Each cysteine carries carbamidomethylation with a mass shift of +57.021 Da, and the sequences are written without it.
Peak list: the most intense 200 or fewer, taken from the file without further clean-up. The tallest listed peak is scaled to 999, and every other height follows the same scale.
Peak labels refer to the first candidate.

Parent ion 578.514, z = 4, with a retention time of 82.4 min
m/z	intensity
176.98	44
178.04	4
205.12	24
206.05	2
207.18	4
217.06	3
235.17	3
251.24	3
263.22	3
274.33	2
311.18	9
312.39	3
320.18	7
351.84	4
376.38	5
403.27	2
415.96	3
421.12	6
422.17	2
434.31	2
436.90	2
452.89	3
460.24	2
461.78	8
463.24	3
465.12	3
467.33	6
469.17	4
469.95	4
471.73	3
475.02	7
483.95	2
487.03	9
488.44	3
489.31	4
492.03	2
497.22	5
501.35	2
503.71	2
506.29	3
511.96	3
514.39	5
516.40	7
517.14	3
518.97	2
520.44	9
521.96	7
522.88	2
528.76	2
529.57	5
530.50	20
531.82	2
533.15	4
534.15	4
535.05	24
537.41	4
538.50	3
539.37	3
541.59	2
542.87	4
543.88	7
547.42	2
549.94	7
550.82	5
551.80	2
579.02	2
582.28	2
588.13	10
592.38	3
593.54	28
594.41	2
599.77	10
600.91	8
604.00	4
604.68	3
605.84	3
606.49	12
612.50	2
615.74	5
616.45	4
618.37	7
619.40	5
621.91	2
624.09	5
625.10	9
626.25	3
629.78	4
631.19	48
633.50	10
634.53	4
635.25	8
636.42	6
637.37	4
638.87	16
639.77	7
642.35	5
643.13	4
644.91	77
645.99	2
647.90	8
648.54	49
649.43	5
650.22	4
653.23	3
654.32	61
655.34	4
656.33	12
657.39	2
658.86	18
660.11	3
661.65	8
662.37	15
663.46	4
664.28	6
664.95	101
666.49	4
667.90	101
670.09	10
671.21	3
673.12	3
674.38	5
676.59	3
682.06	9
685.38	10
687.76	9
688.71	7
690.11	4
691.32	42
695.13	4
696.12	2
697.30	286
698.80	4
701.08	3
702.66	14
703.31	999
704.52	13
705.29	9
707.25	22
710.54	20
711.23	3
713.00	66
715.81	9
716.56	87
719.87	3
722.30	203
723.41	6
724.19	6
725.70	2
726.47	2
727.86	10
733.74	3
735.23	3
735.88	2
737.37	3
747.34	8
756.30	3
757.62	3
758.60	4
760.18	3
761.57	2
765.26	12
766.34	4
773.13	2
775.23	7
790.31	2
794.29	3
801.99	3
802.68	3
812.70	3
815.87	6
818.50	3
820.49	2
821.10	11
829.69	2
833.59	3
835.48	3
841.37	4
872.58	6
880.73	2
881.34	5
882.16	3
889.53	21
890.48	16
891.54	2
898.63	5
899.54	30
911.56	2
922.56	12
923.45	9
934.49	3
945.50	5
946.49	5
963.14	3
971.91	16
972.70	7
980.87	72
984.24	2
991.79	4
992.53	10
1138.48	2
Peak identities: 654.32 y6+ | 889.53 y15++ | 593.54 y15+++ | 631.19 y16+++ +I | 703.31 y18+++ +DT | 205.12 b2+ +GF | 667.90 b18+++ | 722.30 b19+++ +Y | 697.30 y18-H2O+++ | 176.98 a2+ | 664.95 y17+++ or y12-H2O++ | 655.34 y6+ isotope
Best candidate: GFDTIHFFGDKTYKGGNDYE
Match probability: 98%
Close rivals: none in contention
Formula: C106H143N25O34; Theoretical neutral mass: 2310.0229 Da; Intensity explained: 58%; Bonds covered: 6 of 19; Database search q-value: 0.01; Protein's organism: Schizosaccharomyces pombe; Order taken from the database: G1-F2, D3-T4, H6-K14, G15-D18

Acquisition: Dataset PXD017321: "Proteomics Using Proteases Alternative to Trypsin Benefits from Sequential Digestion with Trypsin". This sample is of Schizosaccharomyces pombe OY26 origin. Measured on LTQ Orbitrap Elite (CID). MS2 resolution: low (0.5 m/z tolerance).